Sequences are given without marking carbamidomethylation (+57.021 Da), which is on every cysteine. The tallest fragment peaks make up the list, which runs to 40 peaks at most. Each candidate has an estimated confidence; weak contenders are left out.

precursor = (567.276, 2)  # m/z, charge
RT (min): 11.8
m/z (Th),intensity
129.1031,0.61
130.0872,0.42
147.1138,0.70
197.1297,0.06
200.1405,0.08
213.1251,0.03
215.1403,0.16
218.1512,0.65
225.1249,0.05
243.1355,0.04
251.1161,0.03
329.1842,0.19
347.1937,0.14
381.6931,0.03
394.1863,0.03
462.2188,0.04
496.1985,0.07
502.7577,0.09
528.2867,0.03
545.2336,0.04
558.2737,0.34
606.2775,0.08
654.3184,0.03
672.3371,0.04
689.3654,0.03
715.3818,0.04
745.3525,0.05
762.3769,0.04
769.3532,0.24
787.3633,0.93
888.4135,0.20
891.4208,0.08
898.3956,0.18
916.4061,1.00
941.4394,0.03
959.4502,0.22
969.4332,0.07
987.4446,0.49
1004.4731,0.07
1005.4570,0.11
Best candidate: ELERGSDEAK
Conf.: 0.99
Molecular formula: C45H76N14O20
Explained intensity: 93%
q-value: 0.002
Protein match: Uncharacterized protein LOC113497541 isoform X1 (LOC113497541, A0A7E5VXT7)
Stretches of unproven order: G5-S6
Ion assignments:
- y1, 147.1138
- y2, 218.1512
- y3, 347.1937
- y4, 462.2188
- y6, 606.2775
- y7, 762.3769
- y7++, 381.6931
- y8, 891.4208
- y9++, 502.7577
- b2, 243.1355
- b4, 528.2867
- b6, 672.3371
- b7, 787.3633
- b7++, 394.1863
- b8, 916.4061
- b9, 987.4446
- y1-H2O, 129.1031
- y1-NH3, 130.0872
- y2-H2O, 200.1405
- y3-H2O, 329.1842
- y7-NH3, 745.3525
- b2-H2O, 225.1249
- b6-H2O, 654.3184
- b7-H2O, 769.3532
- b8-H2O, 898.3956
- b9-H2O, 969.4332
- a2, 215.1403
- a8, 888.4135
- a9, 959.4502
- parent-H2O++, 558.2737

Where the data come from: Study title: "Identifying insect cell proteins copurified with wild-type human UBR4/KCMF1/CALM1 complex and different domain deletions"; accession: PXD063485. Sample: Trichoplusia ni. Sample details: strain: High Five cells; material: purified recombinant human UBR4/KCMF1/CALM1 complex with copurified insect proteins; extract: HisTrap affinity and size-exclusion purification. Protease: trypsin. Acquisition: HCD on Orbitrap Exploris 480.